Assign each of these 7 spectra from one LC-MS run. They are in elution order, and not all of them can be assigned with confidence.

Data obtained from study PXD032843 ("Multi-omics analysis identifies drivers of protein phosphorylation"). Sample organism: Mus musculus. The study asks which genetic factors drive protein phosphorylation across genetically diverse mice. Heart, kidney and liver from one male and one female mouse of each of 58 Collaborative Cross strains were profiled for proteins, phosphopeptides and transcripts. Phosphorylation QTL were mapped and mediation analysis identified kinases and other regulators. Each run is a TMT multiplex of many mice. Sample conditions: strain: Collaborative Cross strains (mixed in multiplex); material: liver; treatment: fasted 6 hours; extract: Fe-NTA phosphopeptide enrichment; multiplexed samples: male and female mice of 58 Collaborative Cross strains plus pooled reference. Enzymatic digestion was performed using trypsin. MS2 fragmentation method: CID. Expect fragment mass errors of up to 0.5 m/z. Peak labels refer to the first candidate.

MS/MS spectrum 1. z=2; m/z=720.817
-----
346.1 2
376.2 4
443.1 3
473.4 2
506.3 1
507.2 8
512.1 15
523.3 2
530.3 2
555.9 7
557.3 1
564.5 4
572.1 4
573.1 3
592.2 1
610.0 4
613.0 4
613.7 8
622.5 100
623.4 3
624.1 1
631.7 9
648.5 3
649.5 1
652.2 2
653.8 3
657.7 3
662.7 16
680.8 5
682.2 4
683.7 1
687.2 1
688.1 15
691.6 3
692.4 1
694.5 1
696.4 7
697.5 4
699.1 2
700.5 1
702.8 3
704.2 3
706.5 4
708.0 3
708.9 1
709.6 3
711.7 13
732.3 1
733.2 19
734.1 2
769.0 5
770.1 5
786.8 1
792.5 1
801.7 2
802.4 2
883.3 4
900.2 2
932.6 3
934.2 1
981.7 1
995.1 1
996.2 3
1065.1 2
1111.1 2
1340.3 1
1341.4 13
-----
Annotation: 376.2 -> y1 +K(tmt), 507.2 -> y2 +M, 733.2 -> y4 +PE, 708.0 -> b4, 802.4 -> y5-H3PO4, 883.3 -> y5-NH3, 443.1 -> b3-H3PO4, 610.0 -> b4-H3PO4, 711.7 -> p-H2O++, 708.9 -> b4 13C, 734.1 -> y4 13C
Candidate: (tmt)-S(ph)GSS(ph)PEMK(tmt)
Confidence: favoured
Also possible: (tmt)-SGS(ph)S(ph)PEMK(tmt), outside chance
These differ only in where the modification sits.

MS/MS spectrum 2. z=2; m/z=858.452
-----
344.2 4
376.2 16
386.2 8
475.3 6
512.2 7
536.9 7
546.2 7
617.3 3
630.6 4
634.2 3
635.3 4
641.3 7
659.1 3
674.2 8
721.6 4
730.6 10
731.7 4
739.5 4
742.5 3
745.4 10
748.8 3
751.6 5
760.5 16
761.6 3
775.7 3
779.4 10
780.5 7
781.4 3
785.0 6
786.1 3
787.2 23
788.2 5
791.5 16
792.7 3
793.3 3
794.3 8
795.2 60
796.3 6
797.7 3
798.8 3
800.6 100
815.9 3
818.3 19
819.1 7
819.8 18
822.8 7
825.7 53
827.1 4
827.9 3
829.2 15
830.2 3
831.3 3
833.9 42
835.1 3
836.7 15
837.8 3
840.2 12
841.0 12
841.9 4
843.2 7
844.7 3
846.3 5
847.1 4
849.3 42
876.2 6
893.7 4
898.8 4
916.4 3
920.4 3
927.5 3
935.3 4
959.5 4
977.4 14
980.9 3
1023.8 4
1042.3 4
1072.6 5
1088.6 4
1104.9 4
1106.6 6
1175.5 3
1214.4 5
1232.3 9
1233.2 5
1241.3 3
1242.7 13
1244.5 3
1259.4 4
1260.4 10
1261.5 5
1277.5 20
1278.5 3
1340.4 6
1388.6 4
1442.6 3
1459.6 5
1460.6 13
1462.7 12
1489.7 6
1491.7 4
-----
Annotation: 376.2 -> y1 +K(tmt), 475.3 -> y2 +V, 546.2 -> y3 +A, 617.3 -> y4 +A, 674.2 -> y5 +G, 745.4 -> y6 +A, 977.4 -> y8 +TM, 1106.6 -> y9 +E, 386.2 -> b1 +(tmt)-R, 840.2 -> b5, 1042.3 -> b7 +MA, 1241.3 -> b10 +GAA, 1340.4 -> b11 +V, 959.5 -> y8-H2O, 1088.6 -> y9-H2O, 1175.5 -> y10-H3PO4, 1232.3 -> y11-H3PO4, 512.2 -> b3-H3PO4, 641.3 -> b4-H3PO4, 742.5 -> b5-H3PO4, 1072.6 -> b9-H3PO4, 1242.7 -> b11-H3PO4, 849.3 -> p-H2O++, 1233.2 -> y11-H3PO4 13C
Candidate: (tmt)-RGS(ph)ETMAGAAVK(tmt)
Confidence: secure

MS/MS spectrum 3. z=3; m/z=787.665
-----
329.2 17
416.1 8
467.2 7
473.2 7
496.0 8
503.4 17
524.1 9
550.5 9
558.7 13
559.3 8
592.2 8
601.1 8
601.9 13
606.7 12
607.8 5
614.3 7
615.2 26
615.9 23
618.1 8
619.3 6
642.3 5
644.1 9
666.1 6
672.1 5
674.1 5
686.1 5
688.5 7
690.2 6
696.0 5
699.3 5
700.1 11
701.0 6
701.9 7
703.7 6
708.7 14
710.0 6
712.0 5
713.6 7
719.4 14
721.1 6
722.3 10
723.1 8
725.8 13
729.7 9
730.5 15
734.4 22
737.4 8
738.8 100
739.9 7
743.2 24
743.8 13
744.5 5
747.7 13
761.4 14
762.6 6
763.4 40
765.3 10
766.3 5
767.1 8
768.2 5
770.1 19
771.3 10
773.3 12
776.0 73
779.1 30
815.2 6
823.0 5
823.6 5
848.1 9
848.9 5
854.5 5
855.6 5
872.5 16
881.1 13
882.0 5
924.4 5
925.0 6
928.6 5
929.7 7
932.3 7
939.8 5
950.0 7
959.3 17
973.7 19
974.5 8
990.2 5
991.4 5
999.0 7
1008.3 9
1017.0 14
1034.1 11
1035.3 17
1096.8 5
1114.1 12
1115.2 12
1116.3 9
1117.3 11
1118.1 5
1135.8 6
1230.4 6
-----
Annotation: 329.2 -> y3 +PGR, 719.4 -> y7, 761.4 -> b5, 872.5 -> b14++, 973.7 -> b16++ +DS, 644.1 -> b11-H3PO4++, 823.6 -> b14-H3PO4++, 503.4 -> b3 or y5, 881.1 -> b15-H3PO4++ or y17-H3PO4++, 762.6 -> b5 13C
Candidate: (tmt)-AMAEEDNGS(ph)IGEETDSSPGR
Confidence: secure

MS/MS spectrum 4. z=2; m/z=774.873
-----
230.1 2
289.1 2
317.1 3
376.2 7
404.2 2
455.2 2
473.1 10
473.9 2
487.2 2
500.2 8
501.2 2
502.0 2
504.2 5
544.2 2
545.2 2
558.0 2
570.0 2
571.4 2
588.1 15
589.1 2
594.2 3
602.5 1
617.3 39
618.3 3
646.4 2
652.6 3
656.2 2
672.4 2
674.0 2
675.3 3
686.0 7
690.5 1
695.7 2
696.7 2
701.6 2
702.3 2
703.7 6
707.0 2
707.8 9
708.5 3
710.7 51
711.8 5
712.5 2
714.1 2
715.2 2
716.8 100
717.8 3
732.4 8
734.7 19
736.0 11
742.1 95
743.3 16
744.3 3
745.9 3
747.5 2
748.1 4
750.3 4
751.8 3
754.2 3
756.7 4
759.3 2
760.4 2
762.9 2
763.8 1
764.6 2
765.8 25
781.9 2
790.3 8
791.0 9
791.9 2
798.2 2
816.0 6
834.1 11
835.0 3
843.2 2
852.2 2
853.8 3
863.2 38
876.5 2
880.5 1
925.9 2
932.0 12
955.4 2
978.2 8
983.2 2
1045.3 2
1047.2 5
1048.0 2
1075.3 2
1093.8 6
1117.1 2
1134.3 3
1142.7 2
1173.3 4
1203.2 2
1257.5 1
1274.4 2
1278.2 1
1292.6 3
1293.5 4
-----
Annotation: 504.2 -> y2 +QK(tmt), 617.3 -> y3 +L, 732.4 -> y4 +D, 863.2 -> y5 +M, 978.2 -> y6 +D, 317.1 -> b1 +(tmt)-S, 404.2 -> b2 +S, 686.0 -> b4 +S(ph)D, 932.0 -> b6 +MD, 1045.3 -> b7 +L, 1173.3 -> b8 +Q, 1134.3 -> y8-H3PO4, 473.1 -> b3-H3PO4, 588.1 -> b4-H3PO4, 834.1 -> b6-H3PO4, 1075.3 -> b8-H3PO4, 289.1 -> a1, 765.8 -> p-H2O++, 473.9 -> b3-H3PO4 13C, 589.1 -> b4-H3PO4 13C, 618.3 -> y3 13C, 835.0 -> b6-H3PO4 13C
Candidate: (tmt)-SSS(ph)DMDLQK(tmt)
Confidence: probable
Also possible: (tmt)-SS(ph)SDMDLQK(tmt), outside chance
These differ only in where the modification sits.

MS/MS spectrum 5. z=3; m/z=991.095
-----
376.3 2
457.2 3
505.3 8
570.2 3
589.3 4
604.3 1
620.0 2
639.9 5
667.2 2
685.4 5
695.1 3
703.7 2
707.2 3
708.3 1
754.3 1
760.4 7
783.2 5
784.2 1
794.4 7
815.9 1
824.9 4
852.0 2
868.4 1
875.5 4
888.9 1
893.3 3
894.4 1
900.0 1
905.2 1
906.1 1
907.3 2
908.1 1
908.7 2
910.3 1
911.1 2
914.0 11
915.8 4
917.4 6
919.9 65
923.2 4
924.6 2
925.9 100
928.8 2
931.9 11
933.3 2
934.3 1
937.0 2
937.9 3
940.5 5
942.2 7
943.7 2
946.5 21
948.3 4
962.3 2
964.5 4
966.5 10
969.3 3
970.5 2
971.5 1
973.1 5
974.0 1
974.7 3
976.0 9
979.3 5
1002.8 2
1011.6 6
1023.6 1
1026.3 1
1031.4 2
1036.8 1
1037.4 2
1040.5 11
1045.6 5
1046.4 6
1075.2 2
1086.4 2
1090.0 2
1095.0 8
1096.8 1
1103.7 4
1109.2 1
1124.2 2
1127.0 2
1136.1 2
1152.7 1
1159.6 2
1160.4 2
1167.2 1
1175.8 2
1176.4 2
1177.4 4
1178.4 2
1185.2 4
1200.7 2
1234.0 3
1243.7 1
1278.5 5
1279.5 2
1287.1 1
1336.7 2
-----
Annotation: 376.3 -> y1 +K(tmt), 505.3 -> y2 +E, 794.4 -> y5 +SSD, 925.9 -> y6 +M, 1040.5 -> y7 +D, 1278.5 -> y9 +TH, 760.4 -> y11++ +LQ, 824.9 -> y12++ +E, 875.5 -> y13++ +T, 976.0 -> y15++ +SN, 1011.6 -> y16++ +A, 1095.0 -> y17++ +S(ph), 966.5 -> b15++, 1234.0 -> b20++, 1103.7 -> y18-H3PO4++, 457.2 -> b3-H3PO4, 570.2 -> b4-H3PO4, 685.4 -> b5-H3PO4, 917.4 -> b15-H3PO4++, 1185.2 -> b20-H3PO4++, 1279.5 -> y9 13C
Candidate: (tmt)-ASS(ph)IDS(ph)ASNTELQTHDMSSDEK(tmt)
Confidence: uncertain
Also possible: (tmt)-AS(ph)SIDS(ph)ASNTELQTHDMSSDEK(tmt), uncertain
These differ only in where the modification sits.

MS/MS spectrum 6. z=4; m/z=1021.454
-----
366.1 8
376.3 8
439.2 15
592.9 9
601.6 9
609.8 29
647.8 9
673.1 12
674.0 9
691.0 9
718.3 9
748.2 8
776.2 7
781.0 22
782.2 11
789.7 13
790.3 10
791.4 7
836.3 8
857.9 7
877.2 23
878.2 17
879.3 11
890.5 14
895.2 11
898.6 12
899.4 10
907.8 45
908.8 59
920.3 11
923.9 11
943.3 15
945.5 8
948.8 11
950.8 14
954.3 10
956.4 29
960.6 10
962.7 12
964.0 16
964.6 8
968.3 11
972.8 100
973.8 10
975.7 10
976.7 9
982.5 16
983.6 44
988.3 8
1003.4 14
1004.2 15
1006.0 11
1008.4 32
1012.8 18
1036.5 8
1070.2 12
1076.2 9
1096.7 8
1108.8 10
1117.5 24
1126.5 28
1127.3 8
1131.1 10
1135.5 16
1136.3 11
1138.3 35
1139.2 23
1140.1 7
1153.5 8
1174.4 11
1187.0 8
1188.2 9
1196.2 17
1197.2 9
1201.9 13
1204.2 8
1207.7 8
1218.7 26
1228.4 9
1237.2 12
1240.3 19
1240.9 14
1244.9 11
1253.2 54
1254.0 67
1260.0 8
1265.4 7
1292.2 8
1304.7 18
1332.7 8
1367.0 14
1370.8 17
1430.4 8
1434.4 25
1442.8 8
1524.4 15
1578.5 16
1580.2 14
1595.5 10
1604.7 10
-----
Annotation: 376.3 -> y1 +K(tmt), 907.8 -> y15++, 1253.2 -> y21++, 748.2 -> b5, 1578.5 -> b13, 988.3 -> b7-NH3, 439.2 -> y6++ or b6++, 877.2 -> b6 or y6, 1204.2 -> y20++ or y21-H3PO4++
Candidate: (tmt)-TNDSTEQNVSDGTPMPDSYPTT(ph)PSSTDAPTSESK(tmt)
Confidence: uncertain
Also possible: (tmt)-TNDSTEQNVSDGTPMPDSYPTTPSS(ph)TDAPTSESK(tmt), outside chance; (tmt)-TNDSTEQNVSDGTPMPDSYPTTPS(ph)STDAPTSESK(tmt), outside chance; (tmt)-TNDSTEQNVSDGTPMPDSYPT(ph)TPSSTDAPTSESK(tmt), outside chance
These differ only in where the modification sits.

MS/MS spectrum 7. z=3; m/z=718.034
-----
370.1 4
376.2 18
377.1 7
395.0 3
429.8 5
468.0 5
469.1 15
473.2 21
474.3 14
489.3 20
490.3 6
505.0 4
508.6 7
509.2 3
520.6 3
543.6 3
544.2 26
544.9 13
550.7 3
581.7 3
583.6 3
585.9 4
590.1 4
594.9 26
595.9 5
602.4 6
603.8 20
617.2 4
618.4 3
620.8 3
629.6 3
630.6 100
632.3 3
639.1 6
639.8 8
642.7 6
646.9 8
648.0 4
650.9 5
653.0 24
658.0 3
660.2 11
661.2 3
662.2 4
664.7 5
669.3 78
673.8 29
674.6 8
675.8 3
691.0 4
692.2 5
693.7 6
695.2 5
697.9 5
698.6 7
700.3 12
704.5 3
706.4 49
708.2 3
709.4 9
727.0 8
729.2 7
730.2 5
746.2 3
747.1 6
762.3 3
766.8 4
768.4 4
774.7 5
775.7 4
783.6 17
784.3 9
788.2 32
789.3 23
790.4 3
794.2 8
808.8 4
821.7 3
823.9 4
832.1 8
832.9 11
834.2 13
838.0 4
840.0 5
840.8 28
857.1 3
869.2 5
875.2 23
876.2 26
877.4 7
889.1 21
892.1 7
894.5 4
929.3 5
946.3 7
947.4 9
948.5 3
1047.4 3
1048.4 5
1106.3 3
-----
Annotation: 788.2 -> y8, 875.2 -> y9 +S, 946.3 -> y10 +A, 1047.4 -> y11 +T, 468.0 -> b2 +(tmt)-AS(ph), 662.2 -> b4 +PP, 876.2 -> b6 +TL, 947.4 -> b7 +A, 370.1 -> b2-H3PO4, 673.8 -> b12-H2O++, 594.9 -> b10-H2O++ or y13-NH3++, 603.8 -> b10++ or y13++, 948.5 -> b7 13C
Candidate: (tmt)-AS(ph)PPTLASATASPTATATAR
Confidence: probable
Also possible: (tmt)-ASPPTLAS(ph)ATASPTATATAR, outside chance
These differ only in where the modification sits.